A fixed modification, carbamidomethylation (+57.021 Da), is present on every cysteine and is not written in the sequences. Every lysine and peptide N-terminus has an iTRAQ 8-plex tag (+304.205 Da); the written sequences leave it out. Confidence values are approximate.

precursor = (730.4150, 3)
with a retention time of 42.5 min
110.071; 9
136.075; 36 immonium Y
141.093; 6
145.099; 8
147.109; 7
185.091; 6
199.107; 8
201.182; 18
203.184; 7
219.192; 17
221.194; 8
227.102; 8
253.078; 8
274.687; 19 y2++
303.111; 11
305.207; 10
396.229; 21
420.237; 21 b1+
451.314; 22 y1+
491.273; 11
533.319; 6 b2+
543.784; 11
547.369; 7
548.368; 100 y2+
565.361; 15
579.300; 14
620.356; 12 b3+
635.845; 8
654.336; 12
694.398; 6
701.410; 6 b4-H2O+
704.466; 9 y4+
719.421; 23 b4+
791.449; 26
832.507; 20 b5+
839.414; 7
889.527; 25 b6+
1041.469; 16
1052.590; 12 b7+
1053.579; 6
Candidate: DLSVLGYSSGTTGVPK
Confidence in the match: 0.99
Mods: only the fixed ones
Precursor error: +1.4 ppm
Share of listed intensity explained: 52%
Bond coverage: 10 of 15

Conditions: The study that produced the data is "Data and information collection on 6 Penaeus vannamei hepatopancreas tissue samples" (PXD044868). The sample was sourced from Penaeus vannamei. Conditions of this sample: material: hepatopancreas; treatment: white spot syndrome virus infection; time: 12 h post infection. Digested with trypsin. The instrument used was Q Exactive HF.